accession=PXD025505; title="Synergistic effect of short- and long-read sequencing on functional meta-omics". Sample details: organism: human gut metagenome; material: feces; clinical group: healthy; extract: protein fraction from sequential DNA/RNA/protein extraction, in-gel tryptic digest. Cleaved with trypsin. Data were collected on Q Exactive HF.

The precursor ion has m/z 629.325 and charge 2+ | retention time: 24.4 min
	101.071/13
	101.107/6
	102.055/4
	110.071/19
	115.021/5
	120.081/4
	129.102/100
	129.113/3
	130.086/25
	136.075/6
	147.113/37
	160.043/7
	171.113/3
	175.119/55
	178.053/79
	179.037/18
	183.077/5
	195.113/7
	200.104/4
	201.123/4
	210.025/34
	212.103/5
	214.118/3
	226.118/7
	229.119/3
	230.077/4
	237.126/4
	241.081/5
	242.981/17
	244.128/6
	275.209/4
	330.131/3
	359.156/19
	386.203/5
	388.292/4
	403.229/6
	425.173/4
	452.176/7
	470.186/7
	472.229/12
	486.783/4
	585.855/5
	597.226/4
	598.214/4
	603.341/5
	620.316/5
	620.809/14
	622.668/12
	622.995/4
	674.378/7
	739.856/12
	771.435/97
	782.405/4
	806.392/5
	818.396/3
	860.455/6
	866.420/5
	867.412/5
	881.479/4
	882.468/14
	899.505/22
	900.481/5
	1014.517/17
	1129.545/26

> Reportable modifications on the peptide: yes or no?
The answer is no.

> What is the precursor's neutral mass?
With 1.00728 as the proton mass, (m/z − 1.00728) × 2 = 1256.635 Da.

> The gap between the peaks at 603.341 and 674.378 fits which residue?
The residue mass of alanine (A) is 71.037, which matches the gap of 71.037.

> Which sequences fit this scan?
KDDQPATVLDR
Estimated probability: 99%

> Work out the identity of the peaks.
101.071 -> imm. Q, 101.107 -> a1, 129.113 -> imm. R, 175.119 -> y1, 226.118 -> b2-H2O, 244.128 -> b2, 359.156 -> b3, 386.203 -> y3-NH3, 403.229 -> y3, 470.186 -> b4-NH3, 603.341 -> y5, 620.316 -> prec-H2O^2, 620.809 -> prec-NH3^2, 674.378 -> y6, 771.435 -> y7, 881.479 -> y8-H2O, 882.468 -> y8-NH3, 899.505 -> y8, 1014.517 -> y9, 1129.545 -> y10

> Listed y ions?
y1, y3, y5, y6, y7, y8, y9 and y10.

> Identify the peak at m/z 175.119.
m/z 175.119 is due to y1, that is, the last residue (R), charge 1+.

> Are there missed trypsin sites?
Cleavage did not occur after K1; the total is 1.

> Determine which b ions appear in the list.
b2 and b3.